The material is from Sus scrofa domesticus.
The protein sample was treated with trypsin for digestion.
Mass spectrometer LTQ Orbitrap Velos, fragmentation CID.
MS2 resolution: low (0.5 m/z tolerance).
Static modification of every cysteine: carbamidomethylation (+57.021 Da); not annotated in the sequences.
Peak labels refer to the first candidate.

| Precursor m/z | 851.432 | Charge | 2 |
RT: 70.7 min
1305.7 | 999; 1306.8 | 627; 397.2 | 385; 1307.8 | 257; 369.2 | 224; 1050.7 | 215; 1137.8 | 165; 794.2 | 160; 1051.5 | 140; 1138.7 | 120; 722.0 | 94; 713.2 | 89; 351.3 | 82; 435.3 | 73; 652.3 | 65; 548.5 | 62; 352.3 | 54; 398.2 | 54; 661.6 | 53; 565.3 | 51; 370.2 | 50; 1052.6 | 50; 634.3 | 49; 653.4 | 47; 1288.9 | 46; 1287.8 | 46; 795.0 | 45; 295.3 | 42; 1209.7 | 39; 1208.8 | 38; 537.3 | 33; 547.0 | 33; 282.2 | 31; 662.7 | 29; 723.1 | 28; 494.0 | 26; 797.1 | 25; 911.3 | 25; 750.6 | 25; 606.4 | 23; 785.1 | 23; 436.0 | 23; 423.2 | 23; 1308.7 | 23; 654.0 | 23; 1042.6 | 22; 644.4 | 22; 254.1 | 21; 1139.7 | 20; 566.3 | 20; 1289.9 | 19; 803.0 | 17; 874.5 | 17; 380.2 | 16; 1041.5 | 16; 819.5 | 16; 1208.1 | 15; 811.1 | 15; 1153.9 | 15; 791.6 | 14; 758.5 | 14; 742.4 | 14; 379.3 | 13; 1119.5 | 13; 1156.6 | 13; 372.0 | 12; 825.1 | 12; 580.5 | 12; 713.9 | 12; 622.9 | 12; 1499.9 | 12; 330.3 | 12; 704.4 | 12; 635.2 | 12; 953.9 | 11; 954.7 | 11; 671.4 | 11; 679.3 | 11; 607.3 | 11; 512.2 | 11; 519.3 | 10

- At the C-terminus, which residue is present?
  It is arginine (R).

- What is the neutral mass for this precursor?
  1700.849 Da; that is (m/z − 1.00728) times 2.

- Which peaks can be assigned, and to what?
  m/z 1305.7: y11+
m/z 1306.8: y11+ 13C
m/z 397.2: b4+
m/z 369.2: a4+
m/z 1050.7: y8+
m/z 1137.8: y9+
m/z 794.2: y14++
m/z 1051.5: y8+ 13C
m/z 1138.7: y9+ 13C
m/z 722.0: y12++
m/z 713.2: y12-H2O++
m/z 435.3: y3+
m/z 652.3: b7+
m/z 548.5: y4+
m/z 398.2: b4+ 13C
m/z 661.6: y5+
m/z 565.3: b6+
m/z 634.3: b7-H2O+
m/z 1287.8: y11-H2O+
m/z 1208.8: y10+
m/z 537.3: a6+
m/z 662.7: y5+ 13C
m/z 750.6: y13++
m/z 566.3: b6+ 13C
m/z 1041.5: b10+
m/z 635.2: b7-H2O+ 13C

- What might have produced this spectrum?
  1) DSGHPASPYEIIFLR (high)

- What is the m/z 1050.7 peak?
  Assignment for m/z 1050.7: y8+, i.e. the last 8 residues (PYEIIFLR), charge 1+.

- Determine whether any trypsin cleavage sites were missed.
  Zero.